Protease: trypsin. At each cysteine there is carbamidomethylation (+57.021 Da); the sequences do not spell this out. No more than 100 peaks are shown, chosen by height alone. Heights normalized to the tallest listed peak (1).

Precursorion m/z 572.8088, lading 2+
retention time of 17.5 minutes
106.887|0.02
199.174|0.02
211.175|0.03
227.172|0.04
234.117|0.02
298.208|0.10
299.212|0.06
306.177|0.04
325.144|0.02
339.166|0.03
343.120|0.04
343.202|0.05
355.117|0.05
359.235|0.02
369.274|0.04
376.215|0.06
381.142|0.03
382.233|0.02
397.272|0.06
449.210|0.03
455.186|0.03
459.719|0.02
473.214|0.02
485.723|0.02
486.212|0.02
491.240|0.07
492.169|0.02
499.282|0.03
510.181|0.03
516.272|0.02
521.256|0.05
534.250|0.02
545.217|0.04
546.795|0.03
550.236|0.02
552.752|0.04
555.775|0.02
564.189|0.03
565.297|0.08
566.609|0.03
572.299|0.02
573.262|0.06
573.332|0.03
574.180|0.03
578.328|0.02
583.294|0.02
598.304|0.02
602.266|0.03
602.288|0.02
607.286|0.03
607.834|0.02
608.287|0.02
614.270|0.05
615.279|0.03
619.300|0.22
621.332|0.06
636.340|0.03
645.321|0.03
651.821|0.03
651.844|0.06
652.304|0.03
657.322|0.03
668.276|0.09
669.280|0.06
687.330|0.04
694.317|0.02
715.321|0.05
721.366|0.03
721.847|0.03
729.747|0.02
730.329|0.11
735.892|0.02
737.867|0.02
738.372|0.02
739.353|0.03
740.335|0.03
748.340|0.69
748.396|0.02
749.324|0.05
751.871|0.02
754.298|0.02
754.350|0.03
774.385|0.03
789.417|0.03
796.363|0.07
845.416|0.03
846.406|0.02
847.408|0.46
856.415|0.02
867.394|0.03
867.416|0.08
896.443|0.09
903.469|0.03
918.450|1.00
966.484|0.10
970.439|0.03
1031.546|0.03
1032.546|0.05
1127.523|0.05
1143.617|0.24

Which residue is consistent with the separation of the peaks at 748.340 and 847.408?
The gap comes to 99.068. The residue that fits is valine (V), residue mass 99.068.

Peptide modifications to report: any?
No modifications to list.

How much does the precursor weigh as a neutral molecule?
Applying (m/z − 1.00728) × 2 yields 1143.603 Da.

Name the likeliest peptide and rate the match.
LIAVEQDATGK (99%)

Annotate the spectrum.
376.215: y4, 491.240: y5, 619.300: y6, 748.340: y7, 847.408: y8, 918.450: y9, 459.719: y9++, 1031.546: y10, 516.272: y10++, 227.172: b2, 298.208: b3, 397.272: b4, 602.288: y6-NH3, 730.329: y7-H2O

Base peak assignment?
The peak at m/z 918.450 belongs to y9, i.e. the last 9 residues (AVEQDATGK), charge 1+.

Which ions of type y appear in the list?
y4, y5, y6, y7, y8, y9 and y10.

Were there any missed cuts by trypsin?
No, none.

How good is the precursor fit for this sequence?
The deviation from the calculated m/z of 572.8141 is -9.2 ppm.